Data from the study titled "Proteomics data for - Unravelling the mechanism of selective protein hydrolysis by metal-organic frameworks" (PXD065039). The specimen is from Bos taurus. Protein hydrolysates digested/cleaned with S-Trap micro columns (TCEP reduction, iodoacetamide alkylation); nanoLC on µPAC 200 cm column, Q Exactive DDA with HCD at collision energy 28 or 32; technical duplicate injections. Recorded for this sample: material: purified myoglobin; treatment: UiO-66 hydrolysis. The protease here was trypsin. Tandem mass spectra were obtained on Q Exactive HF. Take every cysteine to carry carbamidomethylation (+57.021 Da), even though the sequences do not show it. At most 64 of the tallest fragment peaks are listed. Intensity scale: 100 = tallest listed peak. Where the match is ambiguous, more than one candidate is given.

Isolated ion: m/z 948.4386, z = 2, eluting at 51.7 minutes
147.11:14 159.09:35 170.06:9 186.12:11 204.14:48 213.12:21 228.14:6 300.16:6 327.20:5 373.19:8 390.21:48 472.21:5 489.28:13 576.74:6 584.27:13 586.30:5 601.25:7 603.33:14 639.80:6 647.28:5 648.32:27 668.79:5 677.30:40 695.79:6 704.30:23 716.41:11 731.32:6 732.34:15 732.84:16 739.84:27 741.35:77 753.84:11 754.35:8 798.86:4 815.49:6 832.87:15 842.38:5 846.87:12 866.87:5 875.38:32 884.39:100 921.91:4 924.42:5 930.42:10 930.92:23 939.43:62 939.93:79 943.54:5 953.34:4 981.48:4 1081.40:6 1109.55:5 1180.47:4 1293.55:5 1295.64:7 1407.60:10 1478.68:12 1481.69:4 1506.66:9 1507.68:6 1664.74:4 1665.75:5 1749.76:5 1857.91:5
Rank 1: GLS(+79.97)DGEWQQVLNVWGK (confidence 0.60); else something unlisted (confidence 0.40)
Precursor neutral mass: 1894.863 Da
Matched peaks: 147.11: y_1, 159.09: immonium W, 186.12: y_2-H2O, 204.14: y_2, 327.20: int. VLN, 373.19: y_3-NH3, 390.21: y_3, 489.28: y_4, 586.30: y_5-NH3, 603.33: y_5, 716.41: y_6, 815.49: y_7, 939.43: precursor-H2O++, 939.93: precursor-NH3++, 943.54: y_8, 953.34: b_8, 1081.40: b_9, 1180.47: b_10, 1293.55: b_11, 1407.60: b_12, 1478.68: a_13, 1506.66: b_13, 1749.76: b_15